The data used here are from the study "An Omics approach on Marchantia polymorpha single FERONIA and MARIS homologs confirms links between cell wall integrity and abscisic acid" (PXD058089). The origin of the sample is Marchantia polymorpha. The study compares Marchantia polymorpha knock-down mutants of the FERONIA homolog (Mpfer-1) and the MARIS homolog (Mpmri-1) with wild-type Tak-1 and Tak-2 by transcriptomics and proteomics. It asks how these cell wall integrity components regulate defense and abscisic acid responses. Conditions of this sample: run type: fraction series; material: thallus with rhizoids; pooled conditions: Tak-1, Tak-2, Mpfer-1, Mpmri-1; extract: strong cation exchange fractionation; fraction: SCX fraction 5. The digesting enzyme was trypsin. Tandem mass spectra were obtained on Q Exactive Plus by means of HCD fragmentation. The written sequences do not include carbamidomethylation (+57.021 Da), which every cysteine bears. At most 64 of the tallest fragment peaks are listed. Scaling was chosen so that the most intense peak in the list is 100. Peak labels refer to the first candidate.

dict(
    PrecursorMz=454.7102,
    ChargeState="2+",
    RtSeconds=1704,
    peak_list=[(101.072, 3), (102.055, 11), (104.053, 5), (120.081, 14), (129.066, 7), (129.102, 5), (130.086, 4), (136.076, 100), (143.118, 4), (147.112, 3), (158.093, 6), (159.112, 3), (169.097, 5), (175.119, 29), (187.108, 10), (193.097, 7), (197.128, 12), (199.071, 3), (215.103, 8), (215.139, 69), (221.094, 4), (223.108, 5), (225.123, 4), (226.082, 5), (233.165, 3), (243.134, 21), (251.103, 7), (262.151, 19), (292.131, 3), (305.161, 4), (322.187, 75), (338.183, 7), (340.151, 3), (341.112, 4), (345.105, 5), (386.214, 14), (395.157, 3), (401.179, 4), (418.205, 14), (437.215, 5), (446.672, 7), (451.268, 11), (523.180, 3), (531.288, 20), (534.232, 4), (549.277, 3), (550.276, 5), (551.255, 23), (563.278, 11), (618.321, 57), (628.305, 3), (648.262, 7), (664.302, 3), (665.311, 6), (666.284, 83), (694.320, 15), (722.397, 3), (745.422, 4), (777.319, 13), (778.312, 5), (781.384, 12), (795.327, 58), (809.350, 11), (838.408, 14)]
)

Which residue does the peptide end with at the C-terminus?
Arginine, written R.

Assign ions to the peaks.
y1 +R (175.119), y2 +F (322.187), y3 +D (437.215), y4 +N (551.255), y5 +D (666.284), y6 +E (795.327), b2 +LE (243.134), y1-NH3 (158.093), y2-NH3 (305.161), y4-NH3 (534.232), y6-H2O (777.319), b2-H2O (225.123), b3-H2O (340.151), a2 (215.139), DND internal (345.105), immonium E (102.055), immonium F (120.081)

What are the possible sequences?
1) LEDNDFR, 0.99

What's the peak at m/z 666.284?
At m/z 666.284 the ion is y5, which denotes the last 5 residues (DNDFR), charge 1+.

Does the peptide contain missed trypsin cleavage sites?
No missed cleavages.

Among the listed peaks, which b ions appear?
b2.

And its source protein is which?
Uncharacterized protein (AXG93_1955s1020, A0A176W0Y9), residues 467 to 473; it is shared, with other genes numbering 1.